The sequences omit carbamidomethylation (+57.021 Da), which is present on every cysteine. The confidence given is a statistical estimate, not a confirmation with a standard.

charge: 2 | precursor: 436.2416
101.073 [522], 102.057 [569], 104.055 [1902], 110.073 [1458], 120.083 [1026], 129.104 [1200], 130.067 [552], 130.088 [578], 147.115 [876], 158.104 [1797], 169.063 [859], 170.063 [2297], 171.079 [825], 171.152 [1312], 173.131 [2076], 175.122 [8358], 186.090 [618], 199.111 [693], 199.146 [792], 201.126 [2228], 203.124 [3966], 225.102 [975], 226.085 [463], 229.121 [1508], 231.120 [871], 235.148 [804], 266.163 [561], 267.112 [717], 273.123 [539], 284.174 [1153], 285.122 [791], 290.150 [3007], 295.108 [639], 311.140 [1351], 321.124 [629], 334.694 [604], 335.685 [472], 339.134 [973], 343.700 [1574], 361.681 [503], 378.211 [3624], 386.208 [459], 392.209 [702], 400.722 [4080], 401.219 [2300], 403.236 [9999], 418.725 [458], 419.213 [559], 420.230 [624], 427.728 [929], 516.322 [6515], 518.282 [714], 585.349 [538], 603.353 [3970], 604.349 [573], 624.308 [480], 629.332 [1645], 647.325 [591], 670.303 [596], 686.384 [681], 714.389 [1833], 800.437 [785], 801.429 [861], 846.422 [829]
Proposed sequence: ANT(-h2o)SILDR
Match confidence: 85%
Mods: dehydration on T3; Formula: C36H62N12O13; Monoisotopic mass: 870.4559 Da; Precursor mass error: +14.6 ppm; Explained intensity: 54%; Cleavages seen: 7 of 7; Protein match: Ribosome-recycling factor (frr, A0A1D2L3J1); Location: 32-39; Taxon: Brochothrix thermosphacta; Order not shown by the fragments: none
Peak labels:
y1: 175.122
y2: 290.150
y3: 403.236
y4: 516.322
y5: 603.353
y6 2+: 343.700
y7: 800.437
y7 2+: 400.722
b2: 186.090
y2-NH3: 273.123
y3-NH3: 386.208
y5-H2O: 585.349
y6-H2O 2+: 334.694
y7-NH3 2+: 392.209
b2-NH3: 169.063
b4-NH3: 339.134
parent-NH3 2+: 427.728
int. T(-h2o)S: 171.079
int. SI-CO: 173.131
int. SI: 201.126
int. LD: 229.121
int. NT(-h2o)S-H2O: 267.112
int. NT(-h2o)S: 285.122

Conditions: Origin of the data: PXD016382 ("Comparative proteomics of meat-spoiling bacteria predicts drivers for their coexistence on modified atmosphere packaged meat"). Conditions of this sample: material: bacterial cells; medium: meat simulation medium; time: exponential growth phase. The peptides come from proteins digested with trypsin. Fragmentation by HCD; spectra measured on Q Exactive HF-X.